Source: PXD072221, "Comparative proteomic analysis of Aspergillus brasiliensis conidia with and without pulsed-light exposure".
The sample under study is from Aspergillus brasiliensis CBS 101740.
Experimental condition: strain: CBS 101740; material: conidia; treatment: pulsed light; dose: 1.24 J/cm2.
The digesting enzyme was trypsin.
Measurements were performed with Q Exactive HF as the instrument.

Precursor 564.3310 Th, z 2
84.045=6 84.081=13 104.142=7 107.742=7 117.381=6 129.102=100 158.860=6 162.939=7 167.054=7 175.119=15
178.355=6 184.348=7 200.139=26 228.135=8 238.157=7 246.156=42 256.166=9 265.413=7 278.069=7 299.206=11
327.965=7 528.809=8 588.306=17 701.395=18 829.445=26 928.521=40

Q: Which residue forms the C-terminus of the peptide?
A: R = arginine.

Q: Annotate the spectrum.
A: 175.119: y_1 +R | 246.156: y_2 +A | 588.306: y_5 +NLD | 701.395: y_6 +L | 829.445: y_7 +Q | 928.521: y_8 +V | 528.809: y_9++ +K | 200.139: b_2 +AK | 299.206: b_3 +V | 228.135: internal-VQ | 84.045: Q-NH3 immonium | 84.081: K-NH3 immonium

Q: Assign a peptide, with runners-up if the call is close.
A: AKVQLNLDAR
ID confidence: 0.99
Alternatives: n/a

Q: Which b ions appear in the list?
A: b2 and b3.

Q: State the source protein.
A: Uncharacterized protein (ASPBRDRAFT_191808, A0A1L9UV60), residues 173 to 182.

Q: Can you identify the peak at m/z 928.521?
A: m/z 928.521 is assigned as y_8, that is, the last 8 residues (VQLNLDAR), charge 1+.

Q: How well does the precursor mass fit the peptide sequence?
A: The theoretical m/z is 564.3302, which gives an error of +1.4 ppm.